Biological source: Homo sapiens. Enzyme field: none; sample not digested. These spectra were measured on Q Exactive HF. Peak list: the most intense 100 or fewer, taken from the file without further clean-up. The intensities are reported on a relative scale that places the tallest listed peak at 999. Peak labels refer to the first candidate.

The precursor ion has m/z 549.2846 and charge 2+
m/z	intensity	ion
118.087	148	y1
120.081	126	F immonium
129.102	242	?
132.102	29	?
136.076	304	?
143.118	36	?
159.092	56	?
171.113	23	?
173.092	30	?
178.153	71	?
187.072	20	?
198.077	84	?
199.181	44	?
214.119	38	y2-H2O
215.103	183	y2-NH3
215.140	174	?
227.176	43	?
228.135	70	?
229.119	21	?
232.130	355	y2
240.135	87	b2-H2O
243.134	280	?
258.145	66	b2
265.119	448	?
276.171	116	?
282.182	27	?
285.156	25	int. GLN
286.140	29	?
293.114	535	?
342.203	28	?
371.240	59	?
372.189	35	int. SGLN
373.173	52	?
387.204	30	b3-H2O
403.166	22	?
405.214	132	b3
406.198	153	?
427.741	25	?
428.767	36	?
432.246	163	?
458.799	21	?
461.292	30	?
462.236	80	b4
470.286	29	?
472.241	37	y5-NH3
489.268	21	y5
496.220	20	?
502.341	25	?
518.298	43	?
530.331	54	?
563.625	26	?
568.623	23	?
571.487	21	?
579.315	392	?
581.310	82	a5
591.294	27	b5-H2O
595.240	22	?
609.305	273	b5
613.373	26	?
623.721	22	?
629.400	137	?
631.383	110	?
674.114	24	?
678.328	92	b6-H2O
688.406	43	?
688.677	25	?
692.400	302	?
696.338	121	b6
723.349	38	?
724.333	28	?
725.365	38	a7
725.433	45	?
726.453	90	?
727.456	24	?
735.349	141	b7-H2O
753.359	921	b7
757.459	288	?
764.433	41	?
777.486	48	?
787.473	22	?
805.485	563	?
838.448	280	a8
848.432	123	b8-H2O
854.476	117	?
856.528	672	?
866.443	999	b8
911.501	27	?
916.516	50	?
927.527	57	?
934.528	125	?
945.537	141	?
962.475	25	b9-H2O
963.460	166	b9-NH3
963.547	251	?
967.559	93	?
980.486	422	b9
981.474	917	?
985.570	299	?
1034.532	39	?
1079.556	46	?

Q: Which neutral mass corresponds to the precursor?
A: 1096.555 Da, the result of (m/z minus 1.00728) times 2.

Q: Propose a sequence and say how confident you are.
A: KEFGFSGLNV
Match confidence: confident
Looks chimeric with: IEVQVRELI/2 at m/z 549.83, with 132.10 = y1, 243.13 = b2, 342.20 = b3, 530.33 = y4, 629.40 = y5, 725.43 = b6, 757.46 = y6, 854.48 = b7, 856.53 = y7, 967.56 = b8, 985.57 = y8